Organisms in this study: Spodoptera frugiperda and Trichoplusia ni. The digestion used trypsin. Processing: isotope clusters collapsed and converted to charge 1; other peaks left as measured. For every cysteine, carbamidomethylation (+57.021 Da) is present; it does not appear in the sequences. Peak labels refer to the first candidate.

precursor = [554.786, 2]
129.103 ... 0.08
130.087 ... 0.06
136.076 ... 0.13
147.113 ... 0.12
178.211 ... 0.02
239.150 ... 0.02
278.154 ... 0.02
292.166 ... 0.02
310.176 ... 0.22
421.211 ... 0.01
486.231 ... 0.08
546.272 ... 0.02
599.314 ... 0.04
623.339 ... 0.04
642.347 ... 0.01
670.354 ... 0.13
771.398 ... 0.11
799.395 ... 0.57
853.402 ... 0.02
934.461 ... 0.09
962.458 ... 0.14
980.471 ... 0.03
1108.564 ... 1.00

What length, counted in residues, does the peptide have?
A total of 9 residues.

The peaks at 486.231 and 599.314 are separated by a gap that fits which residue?
Observed 113.083, residue mass 113.084, matched to leucine or isoleucine (L/I).

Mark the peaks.
| m/z | ion |
|---|---|
| 129.103 | y1-H2O |
| 130.087 | y1-NH3 |
| 136.076 | imm(Y) |
| 147.113 | y1 |
| 239.150 | b2-NH3 |
| 292.166 | y2-H2O |
| 310.176 | y2 |
| 421.211 | y3-H2O |
| 486.231 | b4 |
| 546.272 | p-NH3++ |
| 599.314 | b5 |
| 623.339 | y5 |
| 670.354 | b6 |
| 771.398 | a7 |
| 799.395 | b7 |
| 853.402 | y7 |
| 934.461 | a8 |
| 962.458 | b8 |
| 1108.564 | p |

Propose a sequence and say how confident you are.
VRDDLAEYK
Reliability: near certain
Competing matches: -

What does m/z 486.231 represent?
The identity of the m/z 486.231 peak is b4: the first 4 residues (VRDD), charge 1+.

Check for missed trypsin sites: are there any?
1: after R2.